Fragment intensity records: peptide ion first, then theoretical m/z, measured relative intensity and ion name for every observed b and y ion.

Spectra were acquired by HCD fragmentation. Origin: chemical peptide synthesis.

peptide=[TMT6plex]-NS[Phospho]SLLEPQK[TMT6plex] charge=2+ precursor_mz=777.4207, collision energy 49
344.213: I = 100 b1
376.276: I = 99 y1
504.334: I = 29 y2
511.211: I = 2 b2
601.387: I = 96 y3
711.328: I = 3 b4
730.430: I = 6 y4
843.514: I = 2 y5

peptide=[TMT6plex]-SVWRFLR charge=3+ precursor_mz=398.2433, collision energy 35
175.119: I = 98 y1
218.139: I = 4 y3^2
288.203: I = 28 y2
296.190: I = 4 y4^2
317.202: I = 81 b1
379.729: I = 83 b4^2
389.230: I = 15 y5^2
416.271: I = 100 b2
435.271: I = 78 y3
438.764: I = 12 y6^2
453.263: I = 17 b5^2
509.805: I = 16 b6^2
591.373: I = 2 y4
602.350: I = 20 b3
777.452: I = 2 y5

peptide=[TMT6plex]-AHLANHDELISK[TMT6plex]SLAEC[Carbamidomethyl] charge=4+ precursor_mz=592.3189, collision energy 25
179.048: I = 63 y1
308.091: I = 16 y2
379.128: I = 11 y3
494.762: I = 11 b7^2
559.283: I = 16 b8^2
596.677: I = 26 b12^3
615.825: I = 32 b9^2
625.688: I = 37 b13^3
663.383: I = 37 b14^3
672.367: I = 21 b10^2
687.062: I = 100 b15^3
730.076: I = 95 b16^3

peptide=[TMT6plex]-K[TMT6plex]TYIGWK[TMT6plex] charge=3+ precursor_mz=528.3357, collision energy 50
294.218: I = 34 b1^2
344.742: I = 59 b2^2
376.276: I = 100 y1
426.273: I = 43 b3^2
482.815: I = 7 b4^2
511.326: I = 7 b5^2
562.355: I = 34 y2
587.428: I = 43 b1
604.366: I = 2 b6^2
619.377: I = 83 y3
688.476: I = 22 b2
732.461: I = 23 y4
851.539: I = 18 b3
895.524: I = 7 y5
964.623: I = 5 b4
996.572: I = 9 y6
1021.645: I = 5 b5

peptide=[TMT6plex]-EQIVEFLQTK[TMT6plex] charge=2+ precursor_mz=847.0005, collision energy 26
359.213: I = 73 b1
376.276: I = 82 y1
477.323: I = 82 y2
487.271: I = 83 b2
600.355: I = 100 b3
605.382: I = 73 y3
699.424: I = 87 b4
718.466: I = 39 y4
828.466: I = 93 b5
865.534: I = 77 y5
975.535: I = 57 b6
994.577: I = 98 y6
1088.619: I = 58 b7
1093.646: I = 91 y7
1206.729: I = 37 y8
1216.677: I = 47 b8
1317.725: I = 32 b9
1334.788: I = 55 y9

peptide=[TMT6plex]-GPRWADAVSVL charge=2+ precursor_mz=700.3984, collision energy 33
132.102: I = 5 y1
231.170: I = 13 y2
287.192: I = 2 b1
318.202: I = 2 y3
399.235: I = 2 b5^2
456.748: I = 59 b6^2
492.267: I = 19 b7^2
540.346: I = 1 b3
541.801: I = 37 b8^2
585.317: I = 100 b9^2
634.851: I = 46 b10^2
912.489: I = 6 b6
983.526: I = 6 b7
1082.594: I = 11 b8
1113.605: I = 1 y10
1169.626: I = 12 b9
1268.695: I = 2 b10

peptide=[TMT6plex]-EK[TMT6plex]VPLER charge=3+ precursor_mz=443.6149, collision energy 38
175.119: I = 100 y1
257.653: I = 2 y4^2
304.162: I = 3 y2
358.739: I = 31 b2^2
359.213: I = 6 b1
408.273: I = 78 b3^2
417.246: I = 3 y3
456.800: I = 10 b4^2
485.816: I = 10 y6^2
513.342: I = 33 b5^2
514.298: I = 21 y4
577.863: I = 33 b6^2
613.367: I = 5 y5
815.539: I = 3 b3

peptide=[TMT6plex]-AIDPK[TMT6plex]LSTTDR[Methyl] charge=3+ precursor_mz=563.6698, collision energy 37
189.135: I = 30 y1
301.207: I = 7 b1
414.291: I = 5 b2
492.318: I = 4 b5^2
529.318: I = 57 b3
532.319: I = 1 y7^2
548.860: I = 3 b6^2
580.845: I = 100 y8^2
592.376: I = 2 b7^2
593.289: I = 2 y5
638.359: I = 2 y9^2
694.901: I = 1 y10^2
706.373: I = 1 y6
750.937: I = 8 b10^2

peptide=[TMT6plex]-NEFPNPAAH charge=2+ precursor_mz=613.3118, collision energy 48
156.077: I = 85 y1
227.114: I = 13 y2
298.151: I = 2 y3
344.213: I = 30 b1
395.204: I = 2 y4
473.256: I = 100 b2
620.324: I = 60 b3
717.377: I = 7 b4
831.420: I = 28 b5

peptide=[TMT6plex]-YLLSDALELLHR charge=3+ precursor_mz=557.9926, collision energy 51
156.593: I = 3 y2^2
175.119: I = 58 y1
312.178: I = 22 y2
393.234: I = 100 b1
425.262: I = 22 y3
426.259: I = 4 y7^2
506.318: I = 97 b2
538.346: I = 23 y4
619.402: I = 29 b3
667.389: I = 21 y5
706.434: I = 10 b4
780.473: I = 6 y6
821.461: I = 58 b5
851.510: I = 2 y7
892.498: I = 8 b6

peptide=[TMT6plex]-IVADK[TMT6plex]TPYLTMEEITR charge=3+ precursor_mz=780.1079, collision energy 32
175.119: I = 3 y1
343.254: I = 3 b1
389.251: I = 1 y3
442.323: I = 1 b2
493.326: I = 1 b5^2
513.360: I = 1 b3
518.293: I = 1 y4
543.850: I = 5 b6^2
628.387: I = 4 b4
673.908: I = 2 b8^2
730.450: I = 2 b9^2
780.974: I = 100 b10^2
855.969: I = 6 y12^2
911.015: I = 2 b12^2
949.001: I = 2 y14^2
975.537: I = 4 b13^2
992.508: I = 1 y8
998.535: I = 3 y15^2
1082.602: I = 2 b15^2
1252.624: I = 3 y10

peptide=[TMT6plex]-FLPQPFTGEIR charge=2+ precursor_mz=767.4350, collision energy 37
175.119: I = 23 y1
288.203: I = 35 y2
377.239: I = 100 b1
417.246: I = 1 y3
474.267: I = 4 y4
490.323: I = 63 b2
575.315: I = 4 y5
587.375: I = 3 b3
715.434: I = 34 b4
722.383: I = 2 y6
819.436: I = 27 y7
947.495: I = 4 y8
959.555: I = 3 b6
1044.547: I = 80 y9
1060.603: I = 2 b7
1117.624: I = 2 b8
1157.631: I = 18 y10
1246.667: I = 6 b9

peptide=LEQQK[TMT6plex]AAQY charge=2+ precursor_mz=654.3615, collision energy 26
243.134: I = 36 b2
310.140: I = 49 y2
371.193: I = 14 b3
381.177: I = 17 y3
428.758: I = 18 b5^2
464.277: I = 21 b6^2
499.795: I = 31 b7^2
533.298: I = 26 y7^2
563.825: I = 70 b8^2
809.472: I = 29 y5
856.509: I = 50 b5
927.546: I = 76 b6
937.530: I = 40 y6
998.583: I = 100 b7
1065.589: I = 19 y7